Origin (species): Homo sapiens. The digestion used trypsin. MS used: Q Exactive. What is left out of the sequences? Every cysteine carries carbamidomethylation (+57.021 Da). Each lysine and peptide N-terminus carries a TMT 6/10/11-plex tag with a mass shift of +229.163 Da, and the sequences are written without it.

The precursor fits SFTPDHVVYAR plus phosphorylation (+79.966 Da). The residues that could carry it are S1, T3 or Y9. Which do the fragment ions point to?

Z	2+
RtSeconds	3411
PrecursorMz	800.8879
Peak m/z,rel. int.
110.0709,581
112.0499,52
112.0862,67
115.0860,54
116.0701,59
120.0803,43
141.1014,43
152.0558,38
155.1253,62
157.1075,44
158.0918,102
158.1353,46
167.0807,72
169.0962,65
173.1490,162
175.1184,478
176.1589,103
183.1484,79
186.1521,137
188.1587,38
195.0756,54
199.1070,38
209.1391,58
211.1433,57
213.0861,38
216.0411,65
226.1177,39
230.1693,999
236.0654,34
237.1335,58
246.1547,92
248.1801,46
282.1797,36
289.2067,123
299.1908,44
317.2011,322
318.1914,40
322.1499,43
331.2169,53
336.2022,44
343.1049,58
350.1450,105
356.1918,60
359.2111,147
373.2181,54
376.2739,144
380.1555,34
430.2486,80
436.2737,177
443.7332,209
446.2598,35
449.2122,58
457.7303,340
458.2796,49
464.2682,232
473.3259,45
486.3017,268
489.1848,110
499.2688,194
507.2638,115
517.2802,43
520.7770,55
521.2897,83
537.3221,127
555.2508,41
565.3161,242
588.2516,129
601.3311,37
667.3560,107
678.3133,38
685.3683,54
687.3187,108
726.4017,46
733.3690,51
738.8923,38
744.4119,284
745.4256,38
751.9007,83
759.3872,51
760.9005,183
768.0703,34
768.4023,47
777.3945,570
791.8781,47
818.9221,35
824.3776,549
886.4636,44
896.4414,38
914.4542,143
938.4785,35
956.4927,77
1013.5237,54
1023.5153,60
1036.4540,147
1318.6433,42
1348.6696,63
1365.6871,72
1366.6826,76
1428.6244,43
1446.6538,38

Ion evidence (b6 2+ at 457.7303, b5 at 777.3945 and y6 at 824.3776) fits Y9, not T3. The ion evidence from b6 2+ at 457.7303, b5 at 777.3945 and y6 at 824.3776 matches a modified Y9 and not a modification on S1. Answer: Y9 (SFTPDHVVY[+79.9663]AR).

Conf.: very strong, 99%
Fragment matches: 175.1184 is y1 | 246.1547 is y2 | 489.1848 is y3 | 588.2516 is y4 | 687.3187 is y5 | 824.3776 is y6 | 1036.4540 is y8 | 317.2011 is b1 | 464.2682 is b2 | 565.3161 is b3 | 777.3945 is b5 | 914.4542 is b6 | 457.7303 is b6 2+ | 1013.5237 is b7 | 507.2638 is b7 2+ | 678.3133 is b9 2+ | 157.1075 is y1-H2O | 158.0918 is y1-NH3 | 446.2598 is b2-H2O | 759.3872 is b5-H2O | 896.4414 is b6-H2O | 289.2067 is a1 | 436.2737 is a2 | 537.3221 is a3 | 886.4636 is a6 | 751.9007 is parent-H3PO4 2+ | 791.8781 is parent-H2O 2+ | 199.1070 is TP internal | 209.1391 is HV-CO internal | 213.0861 is PD internal | 237.1335 is HV internal | 336.2022 is HVV internal | 343.1049 is VY[+79.9663] internal | 350.1450 is PDH internal | 449.2122 is PDHV internal | 110.0709 is Imm-H | 112.0862 is Imm-R-NH3 | 120.0803 is Imm-F | 216.0411 is Imm-Y(ph) | 230.1693 is cleaved tag